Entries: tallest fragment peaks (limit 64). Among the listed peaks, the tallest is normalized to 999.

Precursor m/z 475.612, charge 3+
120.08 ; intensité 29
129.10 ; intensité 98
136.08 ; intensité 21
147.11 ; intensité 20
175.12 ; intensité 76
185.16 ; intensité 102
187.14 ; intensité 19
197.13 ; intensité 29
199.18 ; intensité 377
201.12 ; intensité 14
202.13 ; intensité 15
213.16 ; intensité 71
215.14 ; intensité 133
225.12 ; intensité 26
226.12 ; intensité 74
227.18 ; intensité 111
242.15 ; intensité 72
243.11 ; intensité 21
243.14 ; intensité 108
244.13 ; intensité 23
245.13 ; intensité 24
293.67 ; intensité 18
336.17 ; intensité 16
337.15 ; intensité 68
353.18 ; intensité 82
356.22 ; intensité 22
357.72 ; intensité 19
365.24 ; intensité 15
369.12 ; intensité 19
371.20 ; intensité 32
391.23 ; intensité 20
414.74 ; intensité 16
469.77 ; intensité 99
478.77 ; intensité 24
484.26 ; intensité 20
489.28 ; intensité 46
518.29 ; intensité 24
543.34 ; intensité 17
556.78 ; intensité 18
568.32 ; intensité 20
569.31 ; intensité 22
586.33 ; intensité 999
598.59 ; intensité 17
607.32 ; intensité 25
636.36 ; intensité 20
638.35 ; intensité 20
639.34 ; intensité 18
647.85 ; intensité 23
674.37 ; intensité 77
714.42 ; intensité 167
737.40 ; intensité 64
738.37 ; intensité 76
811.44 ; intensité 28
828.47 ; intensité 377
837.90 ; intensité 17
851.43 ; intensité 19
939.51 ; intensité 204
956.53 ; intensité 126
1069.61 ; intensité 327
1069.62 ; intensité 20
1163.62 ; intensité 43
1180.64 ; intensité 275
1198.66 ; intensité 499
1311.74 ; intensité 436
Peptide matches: {"LLELQNKPSNIR": "high"}
Modified residues: none; Formula: C62H109N19O19; Theoretical neutral mass: 1423.8147 Da; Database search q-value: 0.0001; Protein match: Ribosome assembly protein 1 (LOC113503609, A0A7E5WLA0); Location: 9-20; Species: Trichoplusia ni
Identified fragments:
120.08 ; intensité 29 = unassigned
129.10 ; intensité 98 = unassigned
136.08 ; intensité 21 = unassigned
147.11 ; intensité 20 = unassigned
175.12 ; intensité 76 = y1
185.16 ; intensité 102 = unassigned
187.14 ; intensité 19 = unassigned
197.13 ; intensité 29 = unassigned
199.18 ; intensité 377 = a2
201.12 ; intensité 14 = unassigned
202.13 ; intensité 15 = unassigned
213.16 ; intensité 71 = unassigned
215.14 ; intensité 133 = internal-LE-CO
225.12 ; intensité 26 = internal-LE-H2O
226.12 ; intensité 74 = unassigned
227.18 ; intensité 111 = b2
242.15 ; intensité 72 = internal-LQ
243.11 ; intensité 21 = internal-QN
243.14 ; intensité 108 = internal-LE
244.13 ; intensité 23 = unassigned
245.13 ; intensité 24 = unassigned
293.67 ; intensité 18 = y5^2
336.17 ; intensité 16 = unassigned
337.15 ; intensité 68 = unassigned
353.18 ; intensité 82 = unassigned
356.22 ; intensité 22 = b3
357.72 ; intensité 19 = y6^2
365.24 ; intensité 15 = unassigned
369.12 ; intensité 19 = unassigned
371.20 ; intensité 32 = unassigned
391.23 ; intensité 20 = unassigned
414.74 ; intensité 16 = y7^2
469.77 ; intensité 99 = y8-H2O^2
478.77 ; intensité 24 = y8^2
484.26 ; intensité 20 = unassigned
489.28 ; intensité 46 = y4
518.29 ; intensité 24 = unassigned
543.34 ; intensité 17 = unassigned
556.78 ; intensité 18 = unassigned
568.32 ; intensité 20 = y5-H2O
569.31 ; intensité 22 = unassigned
586.33 ; intensité 999 = y5
598.59 ; intensité 17 = unassigned
607.32 ; intensité 25 = unassigned
636.36 ; intensité 20 = unassigned
638.35 ; intensité 20 = unassigned
639.34 ; intensité 18 = unassigned
647.85 ; intensité 23 = y11-NH3^2
674.37 ; intensité 77 = unassigned
714.42 ; intensité 167 = y6
737.40 ; intensité 64 = unassigned
738.37 ; intensité 76 = unassigned
811.44 ; intensité 28 = y7-NH3
828.47 ; intensité 377 = y7
837.90 ; intensité 17 = unassigned
851.43 ; intensité 19 = unassigned
939.51 ; intensité 204 = y8-NH3
956.53 ; intensité 126 = y8
1069.61 ; intensité 327 = y9
1069.62 ; intensité 20 = unassigned
1163.62 ; intensité 43 = unassigned
1180.64 ; intensité 275 = y10-H2O
1198.66 ; intensité 499 = y10
1311.74 ; intensité 436 = y11

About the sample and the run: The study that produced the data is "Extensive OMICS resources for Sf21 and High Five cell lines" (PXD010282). Species in the dataset: Spodoptera frugiperda and Trichoplusia ni. Sample details: strain: High Five; material: cells; extract: tryptic peptides, high pH reversed-phase prefractionated; method: MaxQuant Andromeda peak list, HCD FTMS. Protease used: trypsin. The software merged each recognised isotope cluster into one peak at charge 1.